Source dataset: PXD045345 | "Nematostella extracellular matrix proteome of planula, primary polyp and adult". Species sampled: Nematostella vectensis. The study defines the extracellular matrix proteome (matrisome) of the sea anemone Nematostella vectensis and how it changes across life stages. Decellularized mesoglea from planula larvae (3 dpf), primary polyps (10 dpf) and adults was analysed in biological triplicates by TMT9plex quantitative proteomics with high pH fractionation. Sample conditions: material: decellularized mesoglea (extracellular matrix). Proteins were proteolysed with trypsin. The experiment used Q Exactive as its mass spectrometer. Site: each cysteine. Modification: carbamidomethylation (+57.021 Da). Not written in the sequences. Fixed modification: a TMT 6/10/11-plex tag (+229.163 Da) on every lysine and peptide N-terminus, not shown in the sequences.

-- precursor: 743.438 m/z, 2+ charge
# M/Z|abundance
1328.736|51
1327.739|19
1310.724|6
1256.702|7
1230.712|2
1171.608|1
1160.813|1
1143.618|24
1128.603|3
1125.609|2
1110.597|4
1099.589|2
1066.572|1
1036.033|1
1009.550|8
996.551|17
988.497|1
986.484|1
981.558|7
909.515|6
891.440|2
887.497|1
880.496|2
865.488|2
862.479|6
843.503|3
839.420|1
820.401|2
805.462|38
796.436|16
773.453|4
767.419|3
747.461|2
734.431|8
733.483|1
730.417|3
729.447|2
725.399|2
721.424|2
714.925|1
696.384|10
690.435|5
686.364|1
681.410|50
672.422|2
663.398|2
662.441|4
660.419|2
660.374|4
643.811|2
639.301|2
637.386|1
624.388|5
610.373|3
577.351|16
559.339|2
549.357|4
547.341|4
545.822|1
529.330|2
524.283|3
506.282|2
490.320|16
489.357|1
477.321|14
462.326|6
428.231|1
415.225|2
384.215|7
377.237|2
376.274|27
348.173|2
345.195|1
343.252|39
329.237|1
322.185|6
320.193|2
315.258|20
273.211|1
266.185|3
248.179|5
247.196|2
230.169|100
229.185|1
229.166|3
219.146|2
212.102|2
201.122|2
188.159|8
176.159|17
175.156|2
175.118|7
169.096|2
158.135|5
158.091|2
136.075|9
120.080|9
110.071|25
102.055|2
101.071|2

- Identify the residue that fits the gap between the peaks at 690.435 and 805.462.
  The peaks are 115.027 apart, matching aspartate (D) with residue mass 115.027.

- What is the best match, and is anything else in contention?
  - LFSLDGFTK (prob. 0.99)

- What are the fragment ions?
  - 230.169: cleaved tag
- 681.410: y4
- 343.252: b1
- 805.462: b5
- 376.274: y1
- 1143.618: y8
- 315.258: a1
- 996.551: y7
- 490.320: b2
- 577.351: b3
- 796.436: y5
- 477.321: y2
- 120.080: immonium F
- 1009.550: b7
- 734.431: precursor-H2O++
- 981.558: a7
- 462.326: a2
- 862.479: b6
- 909.515: y6
- 690.435: b4
- 624.388: y3
- 662.441: a4
- 549.357: a3
- 1110.597: b8
- 663.398: y4-H2O
- 559.339: b3-H2O
- 672.422: b4-H2O
- 1125.609: y8-H2O
- 201.122: SL internal

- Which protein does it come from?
  Uncharacterized protein (NEMVEDRAFT_v1g124667, A7SN91), residues 16 to 24.

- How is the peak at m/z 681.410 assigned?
  The ion at m/z 681.410 is y4, corresponding to the last 4 residues (GFTK), charge 1+.